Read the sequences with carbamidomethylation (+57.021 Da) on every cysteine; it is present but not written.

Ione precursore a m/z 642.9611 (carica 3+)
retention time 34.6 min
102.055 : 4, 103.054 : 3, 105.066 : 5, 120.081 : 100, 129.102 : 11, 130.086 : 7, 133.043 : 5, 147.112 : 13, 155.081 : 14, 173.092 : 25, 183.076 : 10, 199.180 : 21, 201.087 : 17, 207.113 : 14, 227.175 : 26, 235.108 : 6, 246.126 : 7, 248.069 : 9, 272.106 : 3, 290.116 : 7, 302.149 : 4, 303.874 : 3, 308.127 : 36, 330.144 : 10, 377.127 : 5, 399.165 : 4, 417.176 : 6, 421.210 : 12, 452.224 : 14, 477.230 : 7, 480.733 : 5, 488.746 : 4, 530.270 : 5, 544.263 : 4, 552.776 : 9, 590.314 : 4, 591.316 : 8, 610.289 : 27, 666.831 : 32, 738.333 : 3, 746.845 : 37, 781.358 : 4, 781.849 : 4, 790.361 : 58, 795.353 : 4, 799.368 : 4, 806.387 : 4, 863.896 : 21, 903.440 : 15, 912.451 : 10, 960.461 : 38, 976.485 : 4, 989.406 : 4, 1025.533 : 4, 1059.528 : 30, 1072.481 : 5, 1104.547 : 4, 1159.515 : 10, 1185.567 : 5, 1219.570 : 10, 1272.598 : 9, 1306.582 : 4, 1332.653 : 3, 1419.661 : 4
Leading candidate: no reliable match

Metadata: The sample was obtained from Homo sapiens. Sample details: material: right atrium biopsy; clinical group: mitral valve regurgitation; fraction: 9. Proteolysis was carried out with trypsin. The instrument was Q Exactive, and the fragmentation method was HCD.